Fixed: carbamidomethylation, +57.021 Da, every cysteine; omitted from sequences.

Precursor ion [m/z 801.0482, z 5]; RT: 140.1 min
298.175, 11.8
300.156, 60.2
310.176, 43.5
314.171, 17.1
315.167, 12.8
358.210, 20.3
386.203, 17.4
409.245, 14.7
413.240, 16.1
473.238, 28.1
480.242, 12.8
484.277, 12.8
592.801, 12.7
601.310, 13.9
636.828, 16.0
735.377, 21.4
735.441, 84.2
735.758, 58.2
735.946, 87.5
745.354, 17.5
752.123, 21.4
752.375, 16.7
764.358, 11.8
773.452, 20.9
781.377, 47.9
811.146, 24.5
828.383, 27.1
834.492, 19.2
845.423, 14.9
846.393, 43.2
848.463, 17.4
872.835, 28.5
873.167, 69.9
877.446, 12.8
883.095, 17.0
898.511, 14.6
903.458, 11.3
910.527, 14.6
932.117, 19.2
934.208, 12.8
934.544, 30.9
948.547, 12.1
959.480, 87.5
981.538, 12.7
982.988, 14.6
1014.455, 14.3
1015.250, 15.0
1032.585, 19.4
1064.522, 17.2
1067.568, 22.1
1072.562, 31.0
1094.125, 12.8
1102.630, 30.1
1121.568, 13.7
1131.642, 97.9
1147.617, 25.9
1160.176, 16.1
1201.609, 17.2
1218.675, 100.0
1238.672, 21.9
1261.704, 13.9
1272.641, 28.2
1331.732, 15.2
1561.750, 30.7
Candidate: KEGNASGTTLLEALDAILPPARPTDKPLRLPLQDVYK
ID confidence: highly likely
Next best: none
Chemical formula: C179H298N48O55 | Calculated monoisotopic mass: 4000.1997 Da | Matched intensity: 54% | Cleavages seen: 14 of 36
Identified fragments: internal ALD 300.156 | y2 310.176 | internal LEA 314.171 | b3 315.167 | y3 409.245 | internal LDAI 413.240 | b10++ 480.242 | b12++ 601.310 | b13++ 636.828 | y12++ 735.441 | y12++ iso1 735.946 | b8 745.354 | b9-H2O 828.383 | y22+++ 834.492 | b9 846.393 | y23+++ 872.835 | y23+++ iso1 873.167 | y24+++ 910.527 | y25+++ 934.208 | y25+++ iso1 934.544 | b10 959.480 | b11 1072.562 | y19-NH3++ 1094.125 | y19++ 1102.630 | y9 1131.642 | b12 1201.609 | b13 1272.641

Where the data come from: The specimen is from Dicentrarchus labrax. Sample details: material: liver; time: 85 days of feeding. The digestion used trypsin. The peptides were measured on Q Exactive.